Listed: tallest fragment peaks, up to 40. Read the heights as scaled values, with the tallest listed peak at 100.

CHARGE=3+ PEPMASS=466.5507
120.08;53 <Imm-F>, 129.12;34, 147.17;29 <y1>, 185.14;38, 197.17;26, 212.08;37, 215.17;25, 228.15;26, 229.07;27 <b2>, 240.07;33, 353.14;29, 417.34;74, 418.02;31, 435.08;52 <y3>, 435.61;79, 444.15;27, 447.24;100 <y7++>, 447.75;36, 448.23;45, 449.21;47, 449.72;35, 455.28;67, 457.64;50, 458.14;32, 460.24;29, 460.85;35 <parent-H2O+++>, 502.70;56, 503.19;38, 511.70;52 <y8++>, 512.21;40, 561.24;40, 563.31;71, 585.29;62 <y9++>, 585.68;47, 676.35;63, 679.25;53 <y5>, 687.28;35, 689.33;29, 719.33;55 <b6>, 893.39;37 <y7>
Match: NNFETLDEC[Carbamidomethyl]KK, probability 0.99
Mods: carbamidomethylation on C9
Intensity explained: 31%
Protein: Tissue factor pathway inhibitor (Tfpi, O54819)
Organism: Mus musculus
Observed mass: 1396.630 Da

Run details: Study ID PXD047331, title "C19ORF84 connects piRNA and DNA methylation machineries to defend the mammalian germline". The specimen is from Mus musculus. HA immunoprecipitation, on-bead/in-solution tryptic digestion, StageTip cleanup; 50 cm EASY-Spray C18, 190 min gradient on Ultimate 3000 coupled to Orbitrap Fusion Lumos, HCD with ion trap MS2. Digestion of the proteins employed trypsin. Mass spectrometer: Orbitrap Fusion Lumos. Fragmentation method: HCD. Low-resolution MS/MS; allow 0.5 m/z on fragment masses.